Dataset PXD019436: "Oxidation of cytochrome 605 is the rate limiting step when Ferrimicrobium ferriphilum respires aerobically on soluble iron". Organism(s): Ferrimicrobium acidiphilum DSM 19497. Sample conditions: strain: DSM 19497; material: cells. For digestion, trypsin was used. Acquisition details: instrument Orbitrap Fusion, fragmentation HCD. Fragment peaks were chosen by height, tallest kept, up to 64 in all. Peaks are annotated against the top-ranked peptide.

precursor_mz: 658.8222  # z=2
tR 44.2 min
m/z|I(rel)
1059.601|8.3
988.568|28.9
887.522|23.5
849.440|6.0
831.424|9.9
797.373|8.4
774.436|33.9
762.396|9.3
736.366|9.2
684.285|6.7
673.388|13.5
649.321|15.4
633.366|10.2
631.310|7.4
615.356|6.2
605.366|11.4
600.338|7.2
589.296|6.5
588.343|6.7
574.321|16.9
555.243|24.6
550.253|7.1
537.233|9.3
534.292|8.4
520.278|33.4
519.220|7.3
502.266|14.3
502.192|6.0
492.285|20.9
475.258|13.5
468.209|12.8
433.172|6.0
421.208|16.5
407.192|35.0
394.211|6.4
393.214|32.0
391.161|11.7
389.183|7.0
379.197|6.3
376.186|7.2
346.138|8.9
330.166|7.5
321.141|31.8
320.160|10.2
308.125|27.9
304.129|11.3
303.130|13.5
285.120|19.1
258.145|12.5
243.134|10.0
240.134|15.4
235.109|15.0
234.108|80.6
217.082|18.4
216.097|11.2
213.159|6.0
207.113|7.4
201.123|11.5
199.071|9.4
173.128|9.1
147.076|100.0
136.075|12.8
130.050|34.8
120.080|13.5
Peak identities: y1 +Q at 147.076, y2 +S at 234.108, y3 +S at 321.141, y4 +F at 468.209, y5 +S at 555.243, y6 +E at 684.285, y7 +L at 797.373, b2 +LS at 201.123, b3 +G at 258.145, b4 +Y at 421.208, b5 +V at 520.278, b6 +L at 633.366, b7 +E at 762.396, b8 +S at 849.440, y1-NH3 at 130.050, y2-H2O at 216.097, y2-NH3 at 217.082, y3-H2O at 303.130, y5-H2O at 537.233, b3-H2O at 240.134, b5-H2O at 502.266, b6-H2O at 615.356, b8-H2O at 831.424, a2 at 173.128, a4 at 393.214, a5 at 492.285, a6 at 605.366, internal-SF-CO at 207.113, internal-VL at 213.159, internal-SF at 235.109, internal-LE at 243.134, internal-SGY at 308.125, internal-GYV at 320.160, internal-LES at 330.166, internal-SGYV at 407.192, imm F at 120.080, imm Y at 136.075
Leading candidate: LSGYVLESFSSQ
Certainty: high
Monoisotopic mass: 1315.6296 Da | Mass error: +0.2 ppm | Share of listed intensity explained: 70% | From protein: Bacterial extracellular solute-binding protein (FEAC_02050, A0A0D8FX36) | Residues: 276-287 | Organism: Ferrimicrobium acidiphilum | Residues the ladder does not order: L1-S2